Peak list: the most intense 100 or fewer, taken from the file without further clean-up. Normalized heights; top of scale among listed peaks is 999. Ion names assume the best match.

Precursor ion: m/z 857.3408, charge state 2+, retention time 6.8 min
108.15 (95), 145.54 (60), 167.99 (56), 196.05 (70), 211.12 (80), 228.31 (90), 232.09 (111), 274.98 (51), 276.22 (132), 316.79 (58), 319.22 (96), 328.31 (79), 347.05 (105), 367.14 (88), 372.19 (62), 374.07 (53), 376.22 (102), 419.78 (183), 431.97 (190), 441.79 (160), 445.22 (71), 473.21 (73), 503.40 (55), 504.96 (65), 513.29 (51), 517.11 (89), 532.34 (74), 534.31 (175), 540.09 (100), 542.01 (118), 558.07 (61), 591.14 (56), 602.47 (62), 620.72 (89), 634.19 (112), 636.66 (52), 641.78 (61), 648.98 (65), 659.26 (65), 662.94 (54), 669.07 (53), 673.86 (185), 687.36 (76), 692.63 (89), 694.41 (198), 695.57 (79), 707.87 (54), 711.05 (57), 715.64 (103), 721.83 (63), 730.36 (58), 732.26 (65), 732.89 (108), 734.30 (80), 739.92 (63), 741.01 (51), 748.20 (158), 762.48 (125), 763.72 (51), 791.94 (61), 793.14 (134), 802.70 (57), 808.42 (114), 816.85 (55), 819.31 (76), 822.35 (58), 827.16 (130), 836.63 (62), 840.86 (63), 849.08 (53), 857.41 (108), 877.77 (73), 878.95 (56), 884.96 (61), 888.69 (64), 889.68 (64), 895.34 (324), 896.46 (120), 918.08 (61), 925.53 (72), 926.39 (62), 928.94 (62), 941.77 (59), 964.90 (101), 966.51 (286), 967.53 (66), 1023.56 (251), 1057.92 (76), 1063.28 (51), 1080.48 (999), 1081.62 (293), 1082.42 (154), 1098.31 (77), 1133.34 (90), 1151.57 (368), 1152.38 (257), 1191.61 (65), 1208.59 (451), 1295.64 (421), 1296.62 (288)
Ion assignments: 232.09 is y_2, 319.22 is y_3, 376.22 is y_4, 534.31 is y_6, 694.41 is y_7, 808.42 is y_8, 895.34 is y_9, 966.51 is y_10, 1023.56 is y_11, 1080.48 is y_12, 1151.57 is y_13, 1208.59 is y_14, 1295.64 is y_15, 634.19 is b_8, 819.31 is b_11, 1191.61 is y_14-NH3, 730.36 is b_10-H2O, 748.20 is b_10 or y_17-H2O^2+, 695.57 is y_7 M+1, 896.46 is y_9 M+1, 967.53 is y_10 M+1, 1081.62 is y_12 M+1, 1152.38 is y_13 M+1, 1296.62 is y_15 M+1
Match: GSGGC[+57.0215]SGAGGASNC[+57.0215]GTGSGR (99%)
Modified residues: carbamidomethylation on C5 and carbamidomethylation on C14
Formula: C60H100N26O29S2
Monoisotopic mass: 1712.6591 Da
Precursor error: +4.6 ppm
Bonds covered: 13 of 19
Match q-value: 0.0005
Protein match: Signal peptidase complex subunit 2 (SPCS2, Q15005)
Residues the ladder does not order: G1-C5, G15-T16, G19-R20

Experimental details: Sample species: Homo sapiens. Proteomic profiling of tumor and paired non-tumor liver tissues from patients with early-stage hepatocellular carcinoma, used to define proteomic subtypes with different clinical outcomes and candidate therapeutic targets. Each sample was pre-fractionated and analysed label-free. Tissue lysed in T-PER, FASP tryptic digestion, high-pH reversed-phase tip fractionation into 6 fractions; nanoLC (C18, 78 min gradient) on Orbitrap Fusion, label-free DDA with HCD and ion-trap MS2. Cleaved with trypsin. Instrument: Orbitrap Fusion, HCD. Fragments were measured at unit resolution, so match them within 0.5 m/z.